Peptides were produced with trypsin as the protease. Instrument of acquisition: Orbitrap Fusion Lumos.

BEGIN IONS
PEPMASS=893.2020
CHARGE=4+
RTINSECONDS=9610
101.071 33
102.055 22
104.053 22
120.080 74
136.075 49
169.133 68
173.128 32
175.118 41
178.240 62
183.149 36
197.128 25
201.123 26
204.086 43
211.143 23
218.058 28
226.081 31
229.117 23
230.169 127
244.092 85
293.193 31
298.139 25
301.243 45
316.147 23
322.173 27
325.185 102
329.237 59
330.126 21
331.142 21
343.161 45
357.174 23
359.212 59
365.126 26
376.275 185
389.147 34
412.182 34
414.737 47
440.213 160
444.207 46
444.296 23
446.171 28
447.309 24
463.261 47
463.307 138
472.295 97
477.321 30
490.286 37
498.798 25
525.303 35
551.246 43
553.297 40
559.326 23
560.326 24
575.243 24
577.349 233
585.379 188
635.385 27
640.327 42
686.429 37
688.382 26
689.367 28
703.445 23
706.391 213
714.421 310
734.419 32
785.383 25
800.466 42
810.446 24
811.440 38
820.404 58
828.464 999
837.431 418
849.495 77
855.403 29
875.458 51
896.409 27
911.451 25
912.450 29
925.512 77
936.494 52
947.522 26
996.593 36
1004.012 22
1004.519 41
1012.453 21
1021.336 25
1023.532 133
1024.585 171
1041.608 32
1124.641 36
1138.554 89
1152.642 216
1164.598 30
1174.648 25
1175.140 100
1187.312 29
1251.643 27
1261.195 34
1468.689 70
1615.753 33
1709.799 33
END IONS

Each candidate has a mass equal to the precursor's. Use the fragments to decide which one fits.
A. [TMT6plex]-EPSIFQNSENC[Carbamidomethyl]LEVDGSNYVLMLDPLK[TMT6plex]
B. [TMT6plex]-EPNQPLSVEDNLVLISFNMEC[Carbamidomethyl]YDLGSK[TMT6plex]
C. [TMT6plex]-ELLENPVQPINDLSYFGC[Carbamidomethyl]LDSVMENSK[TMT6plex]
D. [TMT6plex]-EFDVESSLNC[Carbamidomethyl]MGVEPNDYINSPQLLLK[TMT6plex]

[TMT6plex]-ELLENPVQPINDLSYFGC[Carbamidomethyl]LDSVMENSK[TMT6plex], listed as C. b and y ion matches: 2 for A, 3 for B, 19 for C and 2 for D.

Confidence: 99%
Marked peaks:
| m/z | ion |
|---|---|
| 828.464 | b5 |
| 837.431 | y5 |
| 714.421 | b4 |
| 577.349 | y3 |
| 1152.642 | b8 |
| 706.391 | y4 |
| 585.379 | b3 |
| 376.275 | y1 |
| 1024.585 | b7 |
| 440.213 | internal-ENPV |
| 463.307 | y2 |
| 1023.532 | y7 |
| 230.169 | intact tag |
| 325.185 | internal-PVQ |
| 472.295 | b2 |
| 1138.554 | y8 |
| 244.092 | internal-EN |
| 925.512 | b6 |
| 120.080 | immonium F |
| 1468.689 | y11 |
| 169.133 | internal-PV-CO |
| 359.212 | b1 |
| 820.404 | y5-NH3 |
| 936.494 | y6 |
| 136.075 | immonium Y |
| 343.161 | internal-IND |
| 800.466 | a5 |
| 640.327 | internal-PINDLS |
| 553.297 | internal-PINDL |
| 811.440 | b5-NH3 |
| 686.429 | a4 |
| 183.149 | internal-PI-CO |
| 996.593 | a7 |
| 1124.641 | a8 |
| 389.147 | internal-C[Carbamidomethyl]LD |
| 1615.753 | y12 |
| 101.071 | immonium Q |
| 173.128 | internal-LS-CO |
| 226.081 | internal-EN-H2O |
| 689.367 | y4-NH3 |
| 218.058 | internal-GC[Carbamidomethyl] |
| 446.171 | internal-GC[Carbamidomethyl]LD |
| 1251.643 | y9 |
| 365.126 | internal-FGC[Carbamidomethyl] |
| 201.123 | internal-LS |
| 688.382 | y4-H2O |
| 298.139 | internal-DLS-H2O |
| 197.128 | internal-PV |
| 810.446 | b5-H2O |
| 560.326 | y3-NH3 |
| 444.296 | a2 |
| 211.143 | internal-PI |
| 357.174 | internal-LEN |
| 229.117 | internal-DL |
| 316.147 | internal-DLS |
| 102.055 | immonium E |
| 104.053 | immonium M |
| 331.142 | internal-GC[Carbamidomethyl]L |